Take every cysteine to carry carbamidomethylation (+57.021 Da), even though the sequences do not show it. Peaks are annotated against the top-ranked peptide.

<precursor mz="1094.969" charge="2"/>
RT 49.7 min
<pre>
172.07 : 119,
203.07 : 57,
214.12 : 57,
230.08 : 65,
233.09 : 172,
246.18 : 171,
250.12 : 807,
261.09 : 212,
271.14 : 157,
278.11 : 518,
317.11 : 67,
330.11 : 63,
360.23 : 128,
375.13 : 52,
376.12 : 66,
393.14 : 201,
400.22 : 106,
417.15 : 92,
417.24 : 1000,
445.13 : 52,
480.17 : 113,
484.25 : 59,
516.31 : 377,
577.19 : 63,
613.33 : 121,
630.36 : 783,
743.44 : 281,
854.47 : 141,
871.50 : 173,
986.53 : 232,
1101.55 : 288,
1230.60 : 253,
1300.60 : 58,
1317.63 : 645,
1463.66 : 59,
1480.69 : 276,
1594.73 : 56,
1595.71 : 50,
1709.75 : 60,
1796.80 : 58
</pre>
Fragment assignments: y4 417.24 | a2 250.12 | y6 630.36 | y12 1317.63 | b2 278.11 | y5 516.31 | y10 1101.55 | y7 743.44 | y13 1480.69 | y11 1230.60 | y9 986.53 | b2-NH3 261.09 | b3 393.14 | y8 871.50 | y2 246.18 | NVG internal 271.14 | y8-NH3 854.47 | y3 360.23 | y6-NH3 613.33 | GN internal 172.07 | b4 480.17 | y4-NH3 400.22 | SN(+0.98)N internal 317.11 | b3-NH3 376.12 | N(+0.98)N internal 230.08 | b5-H2O 577.19 | y15 1709.75 | y13-NH3 1463.66 | y16 1796.80 | y12-NH3 1300.60 | DS internal 203.07 | NV internal 214.12 | y14 1594.73 | b3-H2O 375.13
Top candidate: NYDSN(+0.98)NYSEDDQINVGNVK
Certainty: 70%
Other possibilities: NYDSNN(+0.98)YSEDDQINVGNVK 25%
The site of the modification is ambiguous.
Observed mass: 2187.923 Da

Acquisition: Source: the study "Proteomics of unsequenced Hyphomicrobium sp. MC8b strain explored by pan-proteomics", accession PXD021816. Taxon: Hyphomicrobium sp. MC8b. The sample: strain: MC8b; material: cells; medium: mineral minimal medium; time: exponential phase; genome: PRJEB40967. Proteolysis was carried out with trypsin. Analysis was carried out on Q Exactive HF.